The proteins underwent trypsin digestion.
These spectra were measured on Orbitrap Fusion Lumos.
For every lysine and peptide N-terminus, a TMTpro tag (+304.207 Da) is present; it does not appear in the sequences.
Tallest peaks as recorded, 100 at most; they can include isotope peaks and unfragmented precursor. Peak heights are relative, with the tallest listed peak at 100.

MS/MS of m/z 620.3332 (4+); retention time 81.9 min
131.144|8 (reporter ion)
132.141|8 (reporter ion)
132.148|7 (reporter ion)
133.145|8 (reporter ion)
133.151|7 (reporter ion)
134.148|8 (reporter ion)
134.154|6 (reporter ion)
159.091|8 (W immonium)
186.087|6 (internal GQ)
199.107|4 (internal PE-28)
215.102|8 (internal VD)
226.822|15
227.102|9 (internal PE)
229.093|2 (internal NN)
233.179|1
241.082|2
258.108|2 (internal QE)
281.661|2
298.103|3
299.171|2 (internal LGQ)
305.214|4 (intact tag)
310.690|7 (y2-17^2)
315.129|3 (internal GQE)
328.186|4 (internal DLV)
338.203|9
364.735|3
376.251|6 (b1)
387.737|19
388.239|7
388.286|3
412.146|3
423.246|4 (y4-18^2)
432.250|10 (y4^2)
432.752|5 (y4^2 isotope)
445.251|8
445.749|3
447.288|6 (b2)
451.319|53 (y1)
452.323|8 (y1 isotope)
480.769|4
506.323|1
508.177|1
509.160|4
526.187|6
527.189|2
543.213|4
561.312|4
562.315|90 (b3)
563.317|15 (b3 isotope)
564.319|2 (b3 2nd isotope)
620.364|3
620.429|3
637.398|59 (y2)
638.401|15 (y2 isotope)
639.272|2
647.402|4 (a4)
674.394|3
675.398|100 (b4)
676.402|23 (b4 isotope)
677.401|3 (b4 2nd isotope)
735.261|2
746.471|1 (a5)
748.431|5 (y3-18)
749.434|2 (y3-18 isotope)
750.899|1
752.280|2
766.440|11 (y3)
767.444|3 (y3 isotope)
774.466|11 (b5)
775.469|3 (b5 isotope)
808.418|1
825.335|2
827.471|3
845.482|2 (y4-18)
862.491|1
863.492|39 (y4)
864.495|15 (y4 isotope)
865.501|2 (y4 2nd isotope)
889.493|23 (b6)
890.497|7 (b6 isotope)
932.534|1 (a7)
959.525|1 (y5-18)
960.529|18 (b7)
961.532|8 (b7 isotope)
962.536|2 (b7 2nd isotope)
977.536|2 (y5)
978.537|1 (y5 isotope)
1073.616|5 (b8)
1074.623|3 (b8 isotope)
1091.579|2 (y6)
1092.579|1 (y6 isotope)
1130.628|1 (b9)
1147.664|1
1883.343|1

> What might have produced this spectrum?
1. AADLVDALGQENNPEWK (0.99)

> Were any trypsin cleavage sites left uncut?
No missed cleavages.

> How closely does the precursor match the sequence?
The m/z calculates to 620.3335, so the error is -0.4 ppm.

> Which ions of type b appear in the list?
b1, b2, b3, b4, b5, b6, b7, b8 and b9.

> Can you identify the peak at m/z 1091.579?
Peak at m/z 1091.579, assigned y6: the last 6 residues (NNPEWK), charge 1+.